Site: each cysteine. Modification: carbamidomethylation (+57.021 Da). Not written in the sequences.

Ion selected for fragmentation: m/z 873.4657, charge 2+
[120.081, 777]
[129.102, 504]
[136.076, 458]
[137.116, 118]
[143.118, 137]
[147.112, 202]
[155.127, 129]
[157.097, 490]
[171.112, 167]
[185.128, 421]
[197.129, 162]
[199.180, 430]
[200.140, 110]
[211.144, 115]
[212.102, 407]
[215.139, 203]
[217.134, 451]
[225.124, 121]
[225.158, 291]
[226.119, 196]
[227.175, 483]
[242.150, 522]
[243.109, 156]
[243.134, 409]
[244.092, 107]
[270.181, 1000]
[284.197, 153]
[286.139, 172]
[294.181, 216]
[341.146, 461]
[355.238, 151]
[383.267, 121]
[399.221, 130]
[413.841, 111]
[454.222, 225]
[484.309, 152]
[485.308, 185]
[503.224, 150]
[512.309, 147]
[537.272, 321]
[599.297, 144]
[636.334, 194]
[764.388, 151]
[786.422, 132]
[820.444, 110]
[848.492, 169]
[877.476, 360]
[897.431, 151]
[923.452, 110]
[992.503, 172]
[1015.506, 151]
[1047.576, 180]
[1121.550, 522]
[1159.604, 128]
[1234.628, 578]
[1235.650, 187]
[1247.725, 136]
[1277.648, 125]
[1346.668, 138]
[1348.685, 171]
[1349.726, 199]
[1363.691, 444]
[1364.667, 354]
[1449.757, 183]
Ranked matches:
1) GVLLEIEDLQVNQ[+0.9840]FK, possible
2) GVLLEIEDLQVN[+0.9840]QFK, unlikely
Measured neutral mass: 1744.917 Da
What each peak is (first sequence):
[120.081, 777] [Imm-F]
[129.102, 504] [a2]
[136.076, 458] [unknown]
[137.116, 118] [unknown]
[143.118, 137] [unknown]
[147.112, 202] [y1]
[155.127, 129] [unknown]
[157.097, 490] [b2]
[171.112, 167] [unknown]
[185.128, 421] [unknown]
[197.129, 162] [unknown]
[199.180, 430] [unknown]
[200.140, 110] [unknown]
[211.144, 115] [unknown]
[212.102, 407] [unknown]
[215.139, 203] [unknown]
[217.134, 451] [unknown]
[225.124, 121] [unknown]
[225.158, 291] [unknown]
[226.119, 196] [unknown]
[227.175, 483] [unknown]
[242.150, 522] [unknown]
[243.109, 156] [unknown]
[243.134, 409] [unknown]
[244.092, 107] [unknown]
[270.181, 1000] [b3]
[284.197, 153] [unknown]
[286.139, 172] [unknown]
[294.181, 216] [y2]
[341.146, 461] [unknown]
[355.238, 151] [unknown]
[383.267, 121] [b4]
[399.221, 130] [unknown]
[413.841, 111] [unknown]
[454.222, 225] [unknown]
[484.309, 152] [a5]
[485.308, 185] [unknown]
[503.224, 150] [unknown]
[512.309, 147] [b5]
[537.272, 321] [y4]
[599.297, 144] [unknown]
[636.334, 194] [y5]
[764.388, 151] [y6]
[786.422, 132] [y13-H2O^2]
[820.444, 110] [unknown]
[848.492, 169] [unknown]
[877.476, 360] [y7]
[897.431, 151] [unknown]
[923.452, 110] [unknown]
[992.503, 172] [y8]
[1015.506, 151] [unknown]
[1047.576, 180] [unknown]
[1121.550, 522] [y9]
[1159.604, 128] [unknown]
[1234.628, 578] [y10]
[1235.650, 187] [unknown]
[1247.725, 136] [unknown]
[1277.648, 125] [unknown]
[1346.668, 138] [unknown]
[1348.685, 171] [unknown]
[1349.726, 199] [unknown]
[1363.691, 444] [unknown]
[1364.667, 354] [unknown]
[1449.757, 183] [unknown]

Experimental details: Species of origin: Homo sapiens. Sample conditions: material: eutopic endometrial stromal cells; clinical group: control (no endometriosis); method: SILAC spike-in standard, Q Exactive LC-MS/MS. The digesting enzyme was trypsin. These are HCD spectra.